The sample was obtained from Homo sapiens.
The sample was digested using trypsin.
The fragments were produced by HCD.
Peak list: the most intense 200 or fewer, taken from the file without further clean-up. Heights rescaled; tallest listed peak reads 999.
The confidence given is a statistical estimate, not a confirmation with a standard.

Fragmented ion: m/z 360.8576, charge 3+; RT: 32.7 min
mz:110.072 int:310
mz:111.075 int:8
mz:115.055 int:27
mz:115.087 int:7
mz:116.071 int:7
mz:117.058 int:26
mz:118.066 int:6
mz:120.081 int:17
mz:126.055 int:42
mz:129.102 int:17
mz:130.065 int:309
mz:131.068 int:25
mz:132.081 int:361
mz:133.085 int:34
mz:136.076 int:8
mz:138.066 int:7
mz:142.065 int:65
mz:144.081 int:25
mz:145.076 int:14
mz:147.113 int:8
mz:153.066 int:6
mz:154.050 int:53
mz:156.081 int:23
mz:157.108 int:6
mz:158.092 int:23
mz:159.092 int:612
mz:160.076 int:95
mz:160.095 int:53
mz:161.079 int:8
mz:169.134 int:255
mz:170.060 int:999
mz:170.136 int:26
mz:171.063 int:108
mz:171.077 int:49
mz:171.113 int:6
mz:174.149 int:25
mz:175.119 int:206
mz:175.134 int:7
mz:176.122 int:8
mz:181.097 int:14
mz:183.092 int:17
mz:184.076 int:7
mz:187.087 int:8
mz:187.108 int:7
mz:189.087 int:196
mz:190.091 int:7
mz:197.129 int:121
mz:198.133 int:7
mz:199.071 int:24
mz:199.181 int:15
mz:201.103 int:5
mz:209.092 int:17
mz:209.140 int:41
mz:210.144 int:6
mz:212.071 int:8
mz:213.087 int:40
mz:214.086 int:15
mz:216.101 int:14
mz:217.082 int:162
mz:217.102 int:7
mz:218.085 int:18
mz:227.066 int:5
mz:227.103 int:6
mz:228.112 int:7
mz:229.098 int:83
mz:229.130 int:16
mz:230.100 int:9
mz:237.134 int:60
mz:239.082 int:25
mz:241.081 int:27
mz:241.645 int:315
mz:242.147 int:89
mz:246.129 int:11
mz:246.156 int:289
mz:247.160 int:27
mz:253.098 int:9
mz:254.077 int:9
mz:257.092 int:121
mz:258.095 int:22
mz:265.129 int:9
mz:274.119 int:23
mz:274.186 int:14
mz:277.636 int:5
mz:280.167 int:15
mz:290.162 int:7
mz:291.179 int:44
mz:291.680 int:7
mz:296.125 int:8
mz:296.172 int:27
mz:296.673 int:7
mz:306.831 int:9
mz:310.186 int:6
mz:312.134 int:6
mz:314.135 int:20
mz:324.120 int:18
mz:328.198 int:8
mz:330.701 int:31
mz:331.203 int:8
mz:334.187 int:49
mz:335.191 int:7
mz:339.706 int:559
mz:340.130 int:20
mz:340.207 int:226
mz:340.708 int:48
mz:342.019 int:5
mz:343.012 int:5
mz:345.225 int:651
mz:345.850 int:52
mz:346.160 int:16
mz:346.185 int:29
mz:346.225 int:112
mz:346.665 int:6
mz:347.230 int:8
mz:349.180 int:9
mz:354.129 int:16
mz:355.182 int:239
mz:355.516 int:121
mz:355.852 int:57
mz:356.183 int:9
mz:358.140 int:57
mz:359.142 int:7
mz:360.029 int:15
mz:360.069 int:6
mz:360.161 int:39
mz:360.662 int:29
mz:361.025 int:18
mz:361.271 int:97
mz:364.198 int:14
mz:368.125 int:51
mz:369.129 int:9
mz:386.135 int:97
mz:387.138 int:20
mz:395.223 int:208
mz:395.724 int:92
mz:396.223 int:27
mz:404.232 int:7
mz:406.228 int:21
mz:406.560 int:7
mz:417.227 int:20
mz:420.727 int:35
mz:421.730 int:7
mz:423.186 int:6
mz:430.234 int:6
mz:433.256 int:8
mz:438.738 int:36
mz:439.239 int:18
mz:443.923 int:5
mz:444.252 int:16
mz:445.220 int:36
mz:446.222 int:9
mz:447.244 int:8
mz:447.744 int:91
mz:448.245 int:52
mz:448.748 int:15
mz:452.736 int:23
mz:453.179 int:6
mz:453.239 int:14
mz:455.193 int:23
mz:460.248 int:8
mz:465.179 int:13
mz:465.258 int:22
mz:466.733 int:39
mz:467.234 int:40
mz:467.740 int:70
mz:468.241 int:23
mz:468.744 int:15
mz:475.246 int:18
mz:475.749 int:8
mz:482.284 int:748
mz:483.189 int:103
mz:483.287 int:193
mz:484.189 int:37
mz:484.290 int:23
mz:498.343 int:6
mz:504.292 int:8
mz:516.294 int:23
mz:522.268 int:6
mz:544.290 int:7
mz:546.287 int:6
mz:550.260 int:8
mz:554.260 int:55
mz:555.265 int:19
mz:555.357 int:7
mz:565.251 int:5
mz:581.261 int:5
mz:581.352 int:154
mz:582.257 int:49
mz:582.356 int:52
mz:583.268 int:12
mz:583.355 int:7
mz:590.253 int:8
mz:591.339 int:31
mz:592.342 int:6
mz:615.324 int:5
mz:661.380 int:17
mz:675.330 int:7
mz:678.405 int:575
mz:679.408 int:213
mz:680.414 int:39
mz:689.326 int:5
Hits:
* WSQ(+0.98)PVHVAR, 99%
Mods: deamidation on Q3
Monoisotopic mass: 1079.5512 Da
Cleavages seen: 8 of 8
From protein: Protein 4.2 (EPB42, P16452)
Protein's organism: Homo sapiens
Precursor neutral mass: 1079.551 Da
Marked peaks:
110.072: Imm-H
111.075: Imm-H isotope
157.108: y1-H2O+
158.092: y1-NH3+
159.092: Imm-W
160.095: Imm-W isotope
169.134: internal PV-CO
170.136: internal PV-CO isotope
171.113: internal VA
175.119: y1+
176.122: y1+ isotope
189.087: internal SQ(+0.98)-CO
190.091: internal SQ(+0.98)-CO isotope
197.129: internal PV
198.133: internal PV isotope
199.071: internal SQ(+0.98)-H2O
209.140: internal VH-CO
210.144: internal VH-CO isotope
217.082: internal SQ(+0.98)
218.085: internal SQ(+0.98) isotope
227.103: internal Q(+0.98)P
229.130: y2-NH3+
237.134: internal VH
241.645: y4++
242.147: y4++ isotope
246.156: y2+
247.160: y2+ isotope
274.119: b2+
291.179: y5++
291.680: y5++ isotope
296.125: internal SQ(+0.98)P-H2O
314.135: internal SQ(+0.98)P
328.198: y3-NH3+
334.187: internal PVH
335.191: internal PVH isotope
339.706: y6++
340.207: y6++ isotope
340.708: y6++ 2nd isotope
345.225: y3+
355.182: parent-NH3+++
355.516: parent-NH3+++ isotope
355.852: parent-NH3+++ 2nd isotope
356.183: parent-NH3+++ 3rd isotope
386.135: b3-NH3+
387.138: b3-NH3+ isotope
404.232: y7++
433.256: internal PVHV
438.738: y8-H2O++
439.239: y8-H2O++ isotope
447.744: y8++
448.245: y8++ isotope
448.748: y8++ 2nd isotope
465.258: y4-NH3+
482.284: y4+
483.189: b4-NH3+
483.287: y4+ isotope
484.189: b4-NH3+ isotope
484.290: y4+ 2nd isotope
504.292: internal PVHVA
581.352: y5+
582.257: b5-NH3+
582.356: y5+ isotope
583.355: y5+ 2nd isotope
661.380: y6-NH3+
678.405: y6+
679.408: y6+ isotope
680.414: y6+ 2nd isotope